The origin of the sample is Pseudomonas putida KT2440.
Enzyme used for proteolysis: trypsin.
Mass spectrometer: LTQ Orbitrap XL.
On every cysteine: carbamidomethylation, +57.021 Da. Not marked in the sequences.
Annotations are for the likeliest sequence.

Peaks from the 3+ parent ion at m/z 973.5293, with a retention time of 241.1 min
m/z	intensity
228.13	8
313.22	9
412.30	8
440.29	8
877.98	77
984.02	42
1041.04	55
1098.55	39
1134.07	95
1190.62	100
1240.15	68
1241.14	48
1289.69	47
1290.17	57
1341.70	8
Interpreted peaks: 877.98 y14++, 984.02 y16++ +PD, 1041.04 y17++ +N, 1098.55 y18++ +D, 1134.07 y19++ +A, 1190.62 y20++ +I, 1240.15 y21++ +V, 1289.69 y22++ +V, 228.13 b3+ +GLG, 440.29 b5+ +IV, 1341.70 y11-NH3+
Rank 1: GLGIVVIADNPDLPWTQEVLRDTQLR
Match confidence: 90%
Modified residues: none; Calculated mass: 2917.5662 Da; Share of listed intensity explained: 82%; Bond coverage: 9 of 25; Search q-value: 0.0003; Protein match: N(4)-bis(aminopropyl)spermidine synthase C-terminal domain-containing protein (PP_5395, Q88BY9); Location: 161-186; Stretches of unproven order: G1-G3, P11-D12, L13-R26